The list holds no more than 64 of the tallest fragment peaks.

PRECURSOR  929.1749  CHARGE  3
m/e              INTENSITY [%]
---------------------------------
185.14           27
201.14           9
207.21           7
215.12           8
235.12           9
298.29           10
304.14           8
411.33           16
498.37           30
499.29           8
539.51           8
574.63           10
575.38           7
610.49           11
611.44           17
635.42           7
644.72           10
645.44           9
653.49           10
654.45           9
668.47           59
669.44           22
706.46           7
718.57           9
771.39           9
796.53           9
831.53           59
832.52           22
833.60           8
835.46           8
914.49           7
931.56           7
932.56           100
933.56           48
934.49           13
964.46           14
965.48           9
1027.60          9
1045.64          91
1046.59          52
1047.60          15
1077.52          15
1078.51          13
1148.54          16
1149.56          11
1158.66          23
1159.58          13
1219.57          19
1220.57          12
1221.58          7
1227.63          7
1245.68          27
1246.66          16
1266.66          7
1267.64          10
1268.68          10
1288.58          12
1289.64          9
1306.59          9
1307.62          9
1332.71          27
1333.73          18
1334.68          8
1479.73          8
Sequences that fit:
1. LK[Label:13C(6)15N(2)]AEQQEELAASFSSLLTYGLSLIR[Label:13C(6)15N(4)] (confidence 0.99)
Mass error: +0.0 ppm; Share of listed intensity explained: 81%; Bond coverage: 20 of 24; Measured neutral mass: 2784.503 Da; Residues the ladder does not order: L1-K2, A3-Q6
What each peak is: 185.14 y1, 298.29 y2, 304.14 b3-17, 411.33 y3, 498.37 y4, 499.29 y4 13C, 539.51 b9^2, 610.49 b11^2, 611.44 y5, 668.47 y6, 669.44 y6 13C, 706.46 b6, 718.57 b13-18^2, 831.53 y7, 832.52 y7 13C, 835.46 b7, 914.49 y8-18, 932.56 y8, 933.56 y8 13C, 964.46 b8, 965.48 b8 13C, 1027.60 y9-18, 1045.64 y9, 1046.59 y9 13C, 1077.52 b9, 1078.51 b9 13C, 1148.54 b10, 1149.56 b10 13C, 1158.66 y10, 1159.58 y10 13C, 1219.57 b11, 1220.57 b11 13C, 1227.63 y11-18, 1245.68 y11, 1246.66 y11 13C, 1268.68 y23^2, 1306.59 b12, 1307.62 b12 13C, 1332.71 y12, 1333.73 y12 13C, 1479.73 y13

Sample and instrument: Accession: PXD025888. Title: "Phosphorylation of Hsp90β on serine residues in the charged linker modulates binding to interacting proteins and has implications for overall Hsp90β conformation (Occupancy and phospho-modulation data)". The sample comes from Homo sapiens. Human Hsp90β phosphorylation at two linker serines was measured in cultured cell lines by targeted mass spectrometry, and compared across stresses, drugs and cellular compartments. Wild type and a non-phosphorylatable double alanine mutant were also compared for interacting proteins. What were the spectra measured on? Orbitrap Fusion. MS2 resolution: low (0.5 m/z tolerance).